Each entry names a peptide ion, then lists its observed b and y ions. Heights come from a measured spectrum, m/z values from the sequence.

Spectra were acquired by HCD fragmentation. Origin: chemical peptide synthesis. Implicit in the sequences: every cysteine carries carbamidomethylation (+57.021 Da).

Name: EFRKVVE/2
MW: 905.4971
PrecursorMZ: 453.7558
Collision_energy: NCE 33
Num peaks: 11
148.0604 999 y1
247.1288 709 y2
330.6950 420 b5++
380.2292 400 b6++
389.2345 410 y6++
433.2194 180 b3
561.3143 779 b4
630.3933 250 y5
660.3828 979 b5
759.4512 160 b6
777.4617 170 y6

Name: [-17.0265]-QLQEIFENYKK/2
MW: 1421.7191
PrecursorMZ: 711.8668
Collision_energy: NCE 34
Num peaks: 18
147.1128 100 y1
225.1234 200 b2
275.2078 170 y2
353.1819 999 b3
414.7162 20 y6++
438.2711 100 y3
471.2582 20 y7++
482.2245 549 b4
535.7795 10 y8++
552.3140 170 y4
595.3086 80 b5
599.8088 10 y9++
681.3566 200 y5
742.3770 10 b6
828.4250 669 y6
941.5091 250 y7
1070.5516 200 y8
1198.6102 10 y9

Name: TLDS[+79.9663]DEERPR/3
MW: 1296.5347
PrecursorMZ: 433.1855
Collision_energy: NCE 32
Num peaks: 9
175.1190 490 y1
214.6400 100 y3++
215.1390 270 b2
272.1717 380 y2
279.1613 460 y4++
343.6826 999 y5++
401.1961 240 y6++
428.2728 140 y3
542.2087 110 y8++

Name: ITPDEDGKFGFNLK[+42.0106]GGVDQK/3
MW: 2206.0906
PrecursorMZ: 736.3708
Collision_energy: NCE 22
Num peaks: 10
215.1390 219 b2
275.1714 62 y2
603.3097 94 y6
768.9121 31 y14++
773.4152 62 y7
826.4255 62 y15++
890.9468 62 y16++
948.4603 62 y17++
996.9867 999 y18++
1047.5105 31 y19++

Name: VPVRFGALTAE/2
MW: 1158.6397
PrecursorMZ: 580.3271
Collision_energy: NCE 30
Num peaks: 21
148.0604 849 y1
197.1284 170 b2
219.0975 999 y2
296.1969 140 b3
320.1452 250 y3
364.2161 70 b7++
420.7581 150 b8++
433.2293 40 y4
452.2980 100 b4
471.2820 310 b9++
506.8005 90 b10++
530.7929 260 y10++
599.3664 50 b5
656.3879 60 b6
727.4250 390 b7
840.5090 799 b8
864.4574 60 y8
941.5567 649 b9
963.5258 150 y9
1012.5938 290 b10
1060.5786 240 y10

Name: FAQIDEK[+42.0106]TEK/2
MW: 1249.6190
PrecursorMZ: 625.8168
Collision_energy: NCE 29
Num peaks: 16
147.1128 120 y1
219.1128 380 b2
276.1554 50 y2
347.1714 460 b3
377.2031 180 y3
396.1927 60 y6++
452.7347 20 y7++
460.2554 40 b4
516.7640 70 y8++
547.3086 200 y4
552.2826 50 y9++
676.3512 240 y5
791.3781 999 y6
904.4622 999 y7
1032.5208 420 y8
1103.5579 200 y9

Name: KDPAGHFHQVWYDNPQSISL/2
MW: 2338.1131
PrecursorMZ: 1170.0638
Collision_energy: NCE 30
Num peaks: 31
110.0706 20 immonium H
219.1339 160 y2
244.1292 210 b2
341.1819 30 b3
412.2191 90 b4
419.2500 40 y4
469.2405 90 b5
547.3086 30 y5
559.2805 40 b10++
606.2994 240 b6
644.3614 999 y6
652.3202 110 b11++
733.8518 100 b12++
753.3679 310 b7
758.4043 160 y7
791.3653 210 b13++
848.3868 799 b14++
890.4268 330 b8
896.9131 370 b15++
960.9424 719 b16++
1004.4584 829 b17++
1018.4854 380 b9
1036.4945 50 y9
1048.5028 280 y18++
1061.0005 689 b18++
1104.5165 350 b19++
1117.5537 659 b10
1222.5739 70 y10
1303.6331 260 b11
1466.6964 70 b12
1581.7234 50 b13